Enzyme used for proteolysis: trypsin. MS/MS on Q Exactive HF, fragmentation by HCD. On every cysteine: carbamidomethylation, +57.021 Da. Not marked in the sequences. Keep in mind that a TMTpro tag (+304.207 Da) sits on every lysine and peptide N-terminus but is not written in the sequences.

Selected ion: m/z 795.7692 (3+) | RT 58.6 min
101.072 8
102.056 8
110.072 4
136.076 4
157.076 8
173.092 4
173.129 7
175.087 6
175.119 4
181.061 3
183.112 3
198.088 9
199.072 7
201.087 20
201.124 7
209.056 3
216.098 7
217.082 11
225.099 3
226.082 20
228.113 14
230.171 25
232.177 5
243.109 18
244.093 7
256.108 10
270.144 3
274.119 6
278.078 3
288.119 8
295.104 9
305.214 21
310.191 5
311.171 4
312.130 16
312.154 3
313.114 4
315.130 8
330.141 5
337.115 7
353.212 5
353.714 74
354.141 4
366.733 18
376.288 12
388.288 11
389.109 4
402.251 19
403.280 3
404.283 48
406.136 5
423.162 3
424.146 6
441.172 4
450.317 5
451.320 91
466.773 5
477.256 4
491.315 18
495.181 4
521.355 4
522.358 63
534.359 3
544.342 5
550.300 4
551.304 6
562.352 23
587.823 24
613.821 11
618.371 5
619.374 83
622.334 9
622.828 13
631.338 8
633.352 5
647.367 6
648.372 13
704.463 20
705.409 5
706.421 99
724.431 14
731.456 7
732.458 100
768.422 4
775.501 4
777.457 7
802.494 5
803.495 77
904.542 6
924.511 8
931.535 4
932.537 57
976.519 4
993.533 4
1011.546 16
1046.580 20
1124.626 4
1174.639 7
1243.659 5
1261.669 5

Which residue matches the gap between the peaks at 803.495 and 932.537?
That is a gap of 129.042, so it matches glutamate (E) (residue mass 129.043).

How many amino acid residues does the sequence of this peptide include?
Peptide length = 17 residues.

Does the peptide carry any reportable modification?
No, none.

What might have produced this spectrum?
VSAGLAENQSLSEAWSK - almost certain, 99%

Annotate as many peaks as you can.
451.320 y1 +K
724.431 y3 +WS
924.511 y5 +EA
1011.546 y6 +S
1124.626 y7 +L
404.283 b1 +V
491.315 b2 +S
562.352 b3 +A
619.374 b4 +G
732.458 b5 +L
803.495 b6 +A
932.537 b7 +E
1046.580 b8 +N
1174.639 b9 +Q
1261.669 b10 +S
706.421 y3-H2O
353.714 y3-H2O++
777.457 y4-H2O
993.533 y6-H2O
544.342 b3-H2O
1243.659 b10-H2O
376.288 a1
534.359 a3
704.463 a5
775.501 a6
904.542 a7
173.092 internal-AE-CO
173.129 internal-SL-CO
183.112 internal-SL-H2O
198.088 internal-QS-H2O
199.072 internal-SE-H2O
201.087 internal-AE
201.124 internal-SL
216.098 internal-QS
217.082 internal-SE
226.082 internal-EN-H2O
243.109 internal-NQ
244.093 internal-EN
256.108 internal-WS-H2O
274.119 internal-WS
288.119 internal-SEA
312.130 internal-NQS-H2O
315.130 internal-AEN
330.141 internal-NQS
101.072 imm Q
102.056 imm E
305.214 intact tag